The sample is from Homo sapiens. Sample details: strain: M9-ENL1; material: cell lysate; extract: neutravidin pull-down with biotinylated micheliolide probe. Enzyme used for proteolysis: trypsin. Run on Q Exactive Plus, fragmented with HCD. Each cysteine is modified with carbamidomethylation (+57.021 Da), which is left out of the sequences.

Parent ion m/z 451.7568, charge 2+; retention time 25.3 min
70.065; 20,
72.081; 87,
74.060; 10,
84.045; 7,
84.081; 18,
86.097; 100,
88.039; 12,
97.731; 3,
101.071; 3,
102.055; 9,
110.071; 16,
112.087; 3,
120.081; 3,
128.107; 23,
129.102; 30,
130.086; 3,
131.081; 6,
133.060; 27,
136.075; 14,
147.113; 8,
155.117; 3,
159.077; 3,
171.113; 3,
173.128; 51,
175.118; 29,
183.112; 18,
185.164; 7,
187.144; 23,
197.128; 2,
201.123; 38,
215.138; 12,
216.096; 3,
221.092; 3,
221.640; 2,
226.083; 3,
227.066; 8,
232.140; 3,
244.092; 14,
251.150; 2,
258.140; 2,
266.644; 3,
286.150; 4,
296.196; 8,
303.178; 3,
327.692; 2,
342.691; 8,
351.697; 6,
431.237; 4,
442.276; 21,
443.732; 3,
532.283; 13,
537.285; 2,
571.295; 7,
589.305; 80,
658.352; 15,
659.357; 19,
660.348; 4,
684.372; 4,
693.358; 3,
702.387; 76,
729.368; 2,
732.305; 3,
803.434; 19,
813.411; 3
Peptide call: VTLGTQQR
Match confidence: confident, 99%
Competing matches: n/a
Mods: none
Chemical formula: C37H67N13O13
Calculated mass: 901.4981 Da
Explained intensity: 67%
Order not shown by the fragments: none
Fragment ions: 72.081 (imm(V)) | 74.060 (imm(T)) | 84.045 (imm(Q-NH3)) | 86.097 (imm(L/I)) | 101.071 (imm(Q)) | 112.087 (imm(R-NH3)) | 131.081 (GT-CO internal) | 159.077 (GT internal) | 171.113 (LG internal) | 173.128 (a2) | 175.118 (y1) | 183.112 (b2-H2O) | 187.144 (TL-CO internal) | 197.128 (TL-H2O internal) | 201.123 (b2) | 215.138 (TL internal) | 266.644 (y4 2+) | 286.150 (y2-NH3) | 296.196 (b3-H2O) | 303.178 (y2) | 342.691 (y6-H2O 2+) | 351.697 (y6 2+) | 431.237 (y3) | 532.283 (y4) | 571.295 (y5-H2O) | 589.305 (y5) | 684.372 (y6-H2O) | 702.387 (y6) | 803.434 (y7)